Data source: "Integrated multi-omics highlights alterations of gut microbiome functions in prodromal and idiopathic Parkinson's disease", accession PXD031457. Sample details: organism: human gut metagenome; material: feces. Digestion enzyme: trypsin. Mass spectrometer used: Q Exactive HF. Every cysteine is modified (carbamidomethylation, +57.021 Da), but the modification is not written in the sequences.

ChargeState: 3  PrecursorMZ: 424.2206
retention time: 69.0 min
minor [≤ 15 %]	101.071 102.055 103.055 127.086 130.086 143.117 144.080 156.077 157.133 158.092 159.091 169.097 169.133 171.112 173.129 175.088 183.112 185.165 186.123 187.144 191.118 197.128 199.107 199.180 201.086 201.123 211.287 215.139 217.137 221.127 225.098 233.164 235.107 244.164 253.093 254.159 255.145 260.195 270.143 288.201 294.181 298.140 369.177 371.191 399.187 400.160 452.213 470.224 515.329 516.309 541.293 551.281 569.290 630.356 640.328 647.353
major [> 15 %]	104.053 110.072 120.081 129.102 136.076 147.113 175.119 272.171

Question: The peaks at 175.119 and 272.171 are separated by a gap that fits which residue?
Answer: The residue matching the gap of 97.052 is proline (P), residue mass 97.053.

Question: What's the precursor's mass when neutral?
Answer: With 1.00728 as the proton mass, (m/z − 1.00728) × 3 = 1269.640 Da.

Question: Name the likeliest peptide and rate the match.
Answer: TPAEAVAMIDPR
Assignment confidence: high

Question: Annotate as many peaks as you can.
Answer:
| m/z | ion |
|---|---|
| 272.171 | y2 |
| 175.119 | y1 |
| 104.053 | immonium M |
| 470.224 | b5 |
| 369.177 | internal PAEA |
| 298.140 | internal PAE |
| 102.055 | immonium E |
| 255.145 | y2-NH3 |
| 399.187 | b4 |
| 569.290 | b6 |
| 452.213 | b5-H2O |
| 171.112 | a2 |
| 270.143 | b3 |
| 158.092 | y1-NH3 |
| 541.293 | a6 |
| 551.281 | b6-H2O |
| 199.107 | b2 |
| 254.159 | y2-H2O |
| 640.328 | b7 |
| 371.191 | a4 |

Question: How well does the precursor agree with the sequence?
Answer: Compared with the calculated m/z (424.2202), the error amounts to +1.0 ppm.

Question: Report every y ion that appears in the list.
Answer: y1 and y2.